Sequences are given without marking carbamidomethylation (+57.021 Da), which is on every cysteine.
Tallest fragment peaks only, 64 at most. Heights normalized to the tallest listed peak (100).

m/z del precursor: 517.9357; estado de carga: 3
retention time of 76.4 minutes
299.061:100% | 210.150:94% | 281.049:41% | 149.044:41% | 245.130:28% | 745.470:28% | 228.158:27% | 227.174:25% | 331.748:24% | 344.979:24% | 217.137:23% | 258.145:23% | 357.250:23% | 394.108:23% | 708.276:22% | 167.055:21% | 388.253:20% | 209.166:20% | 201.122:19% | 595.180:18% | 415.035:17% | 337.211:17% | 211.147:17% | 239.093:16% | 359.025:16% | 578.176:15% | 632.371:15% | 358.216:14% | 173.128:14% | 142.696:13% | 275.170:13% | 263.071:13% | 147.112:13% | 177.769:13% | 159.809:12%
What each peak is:
147.112 y1 +K
275.170 y2 +Q
388.253 y3 +I
632.371 y5 +ML
745.470 y6 +L
263.071 b2 +M(+15.99)D
394.108 b3 +M
595.180 b5 +SN
708.276 b6 +I
258.145 y2-NH3
358.216 internal-LML
Putative peptide: M(+15.99)DMSNIVLMLIQK (prob. 0.70) / MDM(+15.99)SNIVLMLIQK (prob. 0.30)
Positional isomers that this scan does not fully resolve.
Protein match: A-kinase anchor protein 4 (AKAP4, Q5JQC9)
Residues: 624-636
Species: Homo sapiens
Measured neutral mass: 1550.785 Da

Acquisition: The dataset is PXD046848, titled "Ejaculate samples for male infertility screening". Sample organism: Homo sapiens. Sample details: material: spermatozoa; clinical group: healthy normozoospermic fertile. Cleaved with trypsin. The data come from Q Exactive HF.